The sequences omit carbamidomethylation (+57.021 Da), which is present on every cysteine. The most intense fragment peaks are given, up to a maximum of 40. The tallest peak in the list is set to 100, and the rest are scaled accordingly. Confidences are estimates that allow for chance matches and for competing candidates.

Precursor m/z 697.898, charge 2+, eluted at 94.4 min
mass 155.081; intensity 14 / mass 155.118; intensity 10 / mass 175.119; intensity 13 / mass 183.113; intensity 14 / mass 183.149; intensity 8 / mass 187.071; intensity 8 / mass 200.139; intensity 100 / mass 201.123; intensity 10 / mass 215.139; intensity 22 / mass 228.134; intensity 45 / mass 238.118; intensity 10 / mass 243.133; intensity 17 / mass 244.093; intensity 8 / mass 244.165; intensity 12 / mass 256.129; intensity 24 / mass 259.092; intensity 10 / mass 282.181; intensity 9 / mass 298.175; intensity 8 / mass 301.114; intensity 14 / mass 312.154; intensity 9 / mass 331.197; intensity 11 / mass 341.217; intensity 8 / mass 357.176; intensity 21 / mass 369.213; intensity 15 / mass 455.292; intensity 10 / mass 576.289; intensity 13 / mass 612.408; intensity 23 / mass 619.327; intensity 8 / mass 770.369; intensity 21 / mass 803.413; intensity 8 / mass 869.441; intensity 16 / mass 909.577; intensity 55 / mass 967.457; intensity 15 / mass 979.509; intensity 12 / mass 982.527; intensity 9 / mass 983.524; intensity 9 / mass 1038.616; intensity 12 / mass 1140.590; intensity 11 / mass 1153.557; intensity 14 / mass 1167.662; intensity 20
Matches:
#1 NIEEPISPALLAK (confidence 0.90)
Modified residues: none
Calculated monoisotopic mass: 1393.7817 Da
Matched intensity: 62%
Backbone bonds with an ion: 4 of 12
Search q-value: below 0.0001
Precursor neutral mass: 1393.781 Da
Fragment assignments:
m/z 200.139: a2+
m/z 201.123: y2-NH3+
m/z 215.139: IE-CO internal
m/z 228.134: b2+
m/z 238.118: SPA-H2O internal
m/z 243.133: IE internal
m/z 256.129: SPA internal
m/z 259.092: EE internal
m/z 282.181: PAL internal
m/z 298.175: PIS internal
m/z 341.217: y7-H2O++
m/z 357.176: b3+
m/z 369.213: ISPA internal
m/z 455.292: y9++
m/z 612.408: y6+
m/z 909.577: y9+
m/z 1038.616: y10+
m/z 1167.662: y11+
Probable second peptide in the scan: GVPGTLVFYESPK, 2+, precursor 697.37. Ions: y2+ 244.165, y3+ 331.197, y6+ 770.369, y7+ 869.441, y8+ 982.527, y10+ 1140.590

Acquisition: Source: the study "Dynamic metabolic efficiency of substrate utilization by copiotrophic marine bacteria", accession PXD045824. Organisms in this study: Alteromonas macleodii and Ruegeria pomeroyi DSS-3. Recorded for this sample: strain: DSS-3; material: cells; medium: acetate. Protease: trypsin. Instrument = Orbitrap Fusion.